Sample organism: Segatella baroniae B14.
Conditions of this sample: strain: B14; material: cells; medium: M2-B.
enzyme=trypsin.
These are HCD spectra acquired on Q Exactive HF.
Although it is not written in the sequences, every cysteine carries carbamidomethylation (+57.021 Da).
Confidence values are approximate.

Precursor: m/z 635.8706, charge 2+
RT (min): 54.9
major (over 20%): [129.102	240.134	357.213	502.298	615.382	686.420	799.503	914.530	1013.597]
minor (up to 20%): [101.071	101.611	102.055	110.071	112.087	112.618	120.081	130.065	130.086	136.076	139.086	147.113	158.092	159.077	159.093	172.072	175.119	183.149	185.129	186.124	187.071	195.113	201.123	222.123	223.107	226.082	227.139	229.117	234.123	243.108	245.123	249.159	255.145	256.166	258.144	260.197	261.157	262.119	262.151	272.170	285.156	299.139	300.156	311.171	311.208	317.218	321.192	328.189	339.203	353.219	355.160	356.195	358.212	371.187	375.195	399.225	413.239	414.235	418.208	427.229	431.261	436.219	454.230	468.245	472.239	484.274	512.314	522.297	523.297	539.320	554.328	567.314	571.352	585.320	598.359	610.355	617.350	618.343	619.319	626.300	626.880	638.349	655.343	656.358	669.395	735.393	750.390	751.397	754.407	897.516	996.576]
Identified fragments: 147.113 = y1 +K | 260.197 = y2 +L | 317.218 = y3 +G | 431.261 = y4 +N | 502.298 = y5 +A | 615.382 = y6 +L | 686.420 = y7 +A | 799.503 = y8 +L | 914.530 = y9 +D | 1013.597 = y10 +V | 571.352 = y11(2+) +K | 258.144 = b2 +EK | 357.213 = b3 +V | 472.239 = b4 +D | 585.320 = b5 +L | 656.358 = b6 +A | 129.102 = y1-H2O | 130.086 = y1-NH3 | 414.235 = y4-NH3 | 598.359 = y6-NH3 | 669.395 = y7-NH3 | 996.576 = y10-NH3 | 240.134 = b2-H2O | 339.203 = b3-H2O | 454.230 = b4-H2O | 567.314 = b5-H2O | 638.349 = b6-H2O | 102.055 = a1 | 172.072 = internal NG | 185.129 = internal LA | 201.123 = internal DL-CO | 229.117 = internal DL | 243.108 = internal ANG | 256.166 = internal ALA | 285.156 = internal NGL | 300.156 = internal DLA | 328.189 = internal VDL | 356.195 = internal LANG | 399.225 = internal VDLA | 413.239 = internal DLAL
ID: EKVDLALANGLK
Chance of being right: 0.99
Other possibilities: none close
Modified residues: none; Elemental formula: C56H99N15O18; Monoisotopic mass: 1269.7293 Da; Precursor mass error: -2.0 ppm; Matched intensity: 70%; Backbone bonds with an ion: 11 of 11; From protein: Triosephosphate isomerase (tpiA_2, D8DVS6); Location: 112-123; Taxon: Segatella baroniae; Order taken from the database: none